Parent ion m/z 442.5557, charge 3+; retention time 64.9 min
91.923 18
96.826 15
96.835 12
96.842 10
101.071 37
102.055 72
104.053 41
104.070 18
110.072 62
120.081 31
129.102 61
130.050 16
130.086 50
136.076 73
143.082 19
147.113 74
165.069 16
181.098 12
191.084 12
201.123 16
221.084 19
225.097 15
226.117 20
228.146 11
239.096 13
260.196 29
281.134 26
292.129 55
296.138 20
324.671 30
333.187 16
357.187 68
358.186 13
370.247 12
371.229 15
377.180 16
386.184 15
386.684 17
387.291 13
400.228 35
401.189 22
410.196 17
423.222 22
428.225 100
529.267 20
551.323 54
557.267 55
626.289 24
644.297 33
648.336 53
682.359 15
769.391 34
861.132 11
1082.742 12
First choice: RAEAESMYQIK (secure)
Chemical formula: C56H92N16O19S
Theoretical neutral mass: 1324.6445 Da
Mass error: +0.6 ppm
Matched intensity: 59%
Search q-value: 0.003
From protein: Keratin, type II cytoskeletal 8 (KRT8, P05787)
Position in protein: 275-285
Protein's organism: Homo sapiens
Precursor neutral mass: 1324.645 Da
Cleavage: one end was not made by the enzyme
Fragment annotation: 147.113 y1, 260.196 y2, 551.323 y4, 682.359 y5, 769.391 y6, 228.146 b2, 357.187 b3, 428.225 b4, 557.267 b5, 644.297 b6, 129.102 y1-H2O, 130.086 y1-NH3, 370.247 y3-H2O, 371.229 y3-NH3, 626.289 b6-H2O, 400.228 a4, 292.129 int(YQ), 101.071 imm. Q, 102.055 imm. E, 104.053 imm. M, 136.076 imm. Y

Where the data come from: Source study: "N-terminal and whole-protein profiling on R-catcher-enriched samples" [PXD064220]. Sample: Homo sapiens. Recorded for this sample: material: cell line lysate, R-catcher-enriched proteins; treatment: R-catcher pull-down (N-terminal arginylation binder); extract: whole-protein tryptic digest, high-pH RPLC fractionated; fraction: high-pH fraction 04. The sample was digested using trypsin. Instrument: Q Exactive, HCD.